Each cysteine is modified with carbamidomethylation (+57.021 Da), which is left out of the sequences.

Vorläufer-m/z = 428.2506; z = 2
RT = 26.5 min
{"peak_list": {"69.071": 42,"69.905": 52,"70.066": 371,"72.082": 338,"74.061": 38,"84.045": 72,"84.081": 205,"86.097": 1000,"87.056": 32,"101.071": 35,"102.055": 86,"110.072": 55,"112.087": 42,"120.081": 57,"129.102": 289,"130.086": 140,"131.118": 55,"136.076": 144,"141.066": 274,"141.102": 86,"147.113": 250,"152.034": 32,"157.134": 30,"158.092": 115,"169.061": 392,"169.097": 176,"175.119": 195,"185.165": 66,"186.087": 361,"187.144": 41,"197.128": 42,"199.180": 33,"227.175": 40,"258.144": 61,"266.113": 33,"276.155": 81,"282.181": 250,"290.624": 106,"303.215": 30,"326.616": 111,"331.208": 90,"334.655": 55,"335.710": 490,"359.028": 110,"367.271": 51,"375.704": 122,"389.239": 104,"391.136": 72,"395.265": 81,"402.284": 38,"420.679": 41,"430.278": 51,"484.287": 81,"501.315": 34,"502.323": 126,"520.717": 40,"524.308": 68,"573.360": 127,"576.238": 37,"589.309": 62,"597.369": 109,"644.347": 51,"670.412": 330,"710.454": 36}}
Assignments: {"147.113": "y1", "276.155": "y2", "389.239": "y3", "502.323": "y4", "573.360": "y5", "670.412": "y6", "335.710": "y6++", "186.087": "b2", "129.102": "y1-H2O", "130.086": "y1-NH3", "258.144": "y2-H2O", "169.061": "b2-NH3", "266.113": "b3-NH3", "158.092": "a2", "141.102": "internal-PA-CO", "169.097": "internal-PA", "199.180": "internal-LL-CO", "227.175": "internal-LL", "282.181": "internal-PAL", "395.265": "internal-PALL", "524.308": "internal-PALLE", "70.066": "Imm-P", "84.045": "Imm-E-H2O", "84.081": "Imm-K-NH3", "86.097": "Imm-L/I", "87.056": "Imm-N", "102.055": "Imm-E"}
Suggested sequence: ANPALLEK (very high, 99%)
Modified residues: none
Elemental formula: C38H66N10O12
Intensity explained: 65%
Neutral mass: 854.487 Da

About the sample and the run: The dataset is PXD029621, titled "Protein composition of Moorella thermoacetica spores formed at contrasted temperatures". Taxon: Moorella thermoacetica ATCC 39073. Experimental condition: strain: ATCC 39073; material: spores; treatment: sporulation at 55 °C; medium: meat liver agar; extract: total spore protein extract. Digest: trypsin. The peptide ions were fragmented by HCD; the mass spectrometer was Exactive Plus.